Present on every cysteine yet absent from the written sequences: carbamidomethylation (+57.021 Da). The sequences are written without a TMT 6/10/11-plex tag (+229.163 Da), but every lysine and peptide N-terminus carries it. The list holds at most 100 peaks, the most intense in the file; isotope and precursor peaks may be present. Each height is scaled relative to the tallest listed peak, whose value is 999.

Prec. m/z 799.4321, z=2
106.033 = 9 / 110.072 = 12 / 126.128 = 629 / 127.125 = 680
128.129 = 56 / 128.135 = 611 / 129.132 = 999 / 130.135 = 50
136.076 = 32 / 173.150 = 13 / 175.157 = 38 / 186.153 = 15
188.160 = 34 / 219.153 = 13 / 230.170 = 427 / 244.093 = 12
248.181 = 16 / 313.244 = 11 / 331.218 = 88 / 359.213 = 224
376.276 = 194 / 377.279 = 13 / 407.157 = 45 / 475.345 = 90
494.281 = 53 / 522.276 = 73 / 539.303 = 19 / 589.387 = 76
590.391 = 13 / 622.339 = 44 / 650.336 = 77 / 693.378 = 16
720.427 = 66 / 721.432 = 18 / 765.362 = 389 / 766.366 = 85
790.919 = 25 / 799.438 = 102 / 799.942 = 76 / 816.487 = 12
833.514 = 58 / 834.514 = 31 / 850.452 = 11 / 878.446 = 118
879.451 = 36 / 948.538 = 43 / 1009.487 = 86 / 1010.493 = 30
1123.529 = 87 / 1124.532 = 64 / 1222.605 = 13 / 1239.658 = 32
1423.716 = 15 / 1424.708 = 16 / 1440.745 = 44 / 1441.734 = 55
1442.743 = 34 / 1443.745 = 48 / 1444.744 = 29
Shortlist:
- EYQDLMNVK - almost certain, 99%
PTMs: only the fixed ones
Formula: C65[13C]8H118N14[15N]2O21S
Theoretical neutral mass: 1596.8587 Da
Precursor mass error: -5.7 ppm
Matched intensity: 93%
Protein: Keratin, type II cytoskeletal 8 (krt8, Q6NWF6)
Neutral mass: 1596.850 Da
Residues whose order the peaks leave open: none
Ions assigned:
m/z 376.276: y1 +K
m/z 475.345: y2 +V
m/z 589.387: y3 +N
m/z 720.427: y4 +M
m/z 833.514: y5 +L
m/z 948.538: y6 +D
m/z 1239.658: y8 +YQ
m/z 359.213: b1 +E
m/z 522.276: b2 +Y
m/z 650.336: b3 +Q
m/z 765.362: b4 +D
m/z 878.446: b5 +L
m/z 1009.487: b6 +M
m/z 1123.529: b7 +N
m/z 1222.605: b8 +V
m/z 816.487: y5-17
m/z 331.218: a1
m/z 494.281: a2
m/z 622.339: a3
m/z 850.452: a5
m/z 790.919: parent-17^2
m/z 799.438: parent^2
m/z 244.093: int(QD)
m/z 407.157: int(YQD)
m/z 136.076: Imm-Y
m/z 230.170: cleaved tag
m/z 126.128: reporter
m/z 127.125: reporter
m/z 128.129: reporter
m/z 128.135: reporter
m/z 129.132: reporter
m/z 130.135: reporter
m/z 377.279: y1+i
m/z 590.391: y3+i
m/z 721.432: y4+i
m/z 766.366: b4+i
m/z 799.942: parent^2+i
m/z 834.514: y5+i
m/z 879.451: b5+i
m/z 1010.493: b6+i
m/z 1124.532: b7+i

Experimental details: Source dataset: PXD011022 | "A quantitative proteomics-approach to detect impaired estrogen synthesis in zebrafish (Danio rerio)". Sampled organism(s): Danio rerio. Experimental condition: material: testis; time: 21 days exposure. Digestion was done with trypsin. For these measurements the instrument was Q Exactive.